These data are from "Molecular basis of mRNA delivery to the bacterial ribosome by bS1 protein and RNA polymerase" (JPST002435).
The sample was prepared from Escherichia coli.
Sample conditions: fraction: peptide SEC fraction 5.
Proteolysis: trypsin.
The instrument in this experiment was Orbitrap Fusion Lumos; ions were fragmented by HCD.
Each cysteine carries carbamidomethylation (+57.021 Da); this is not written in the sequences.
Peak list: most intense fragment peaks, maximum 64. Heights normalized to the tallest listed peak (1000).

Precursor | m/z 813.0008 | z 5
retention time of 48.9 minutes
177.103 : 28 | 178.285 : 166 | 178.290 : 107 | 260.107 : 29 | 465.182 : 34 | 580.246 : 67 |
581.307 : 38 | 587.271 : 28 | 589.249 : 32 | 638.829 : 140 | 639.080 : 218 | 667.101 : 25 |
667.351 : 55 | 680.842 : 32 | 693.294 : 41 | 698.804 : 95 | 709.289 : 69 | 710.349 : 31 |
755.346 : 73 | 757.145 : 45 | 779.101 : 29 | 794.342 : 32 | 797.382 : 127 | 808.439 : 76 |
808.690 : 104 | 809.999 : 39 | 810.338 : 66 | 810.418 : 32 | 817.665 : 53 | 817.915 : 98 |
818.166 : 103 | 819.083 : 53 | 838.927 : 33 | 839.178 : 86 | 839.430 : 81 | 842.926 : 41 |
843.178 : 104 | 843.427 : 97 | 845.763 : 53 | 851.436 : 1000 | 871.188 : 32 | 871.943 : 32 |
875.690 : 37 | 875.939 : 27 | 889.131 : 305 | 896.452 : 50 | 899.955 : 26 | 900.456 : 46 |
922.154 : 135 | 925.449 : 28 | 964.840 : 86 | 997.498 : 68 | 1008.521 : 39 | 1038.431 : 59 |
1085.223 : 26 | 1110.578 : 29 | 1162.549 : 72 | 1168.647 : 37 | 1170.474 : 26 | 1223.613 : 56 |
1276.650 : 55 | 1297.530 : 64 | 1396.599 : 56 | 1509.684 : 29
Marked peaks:
810.418: y_6
925.449: y_7 +D
1223.613: y_10 +NAL
680.842: y_11(2+) +H
819.083: y_22(3+)
1276.650: y_23(2+) +P
851.436: y_23(3+)
889.131: y_24(3+) +I
922.154: y_25(3+) +V
964.840: y_26(3+) +Q
1008.521: y_27(3+) +M
580.246: b_5
709.289: b_6 +E
810.338: b_7 +T
1038.431: b_9 +PM
1297.530: b_11 +MQ
1396.599: b_12 +V
1509.684: b_13 +I
177.103: a_2
260.107: internal MQ
587.271: internal PMMQV
Call: GFM(ox)EVETPMMQVIPGGASARPFITHHNALDLDMYLR 50%; GFMEVETPM(ox)MQVIPGGASARPFITHHNALDLDMYLR 30%; GFMEVETPMM(ox)QVIPGGASARPFITHHNALDLDMYLR 5%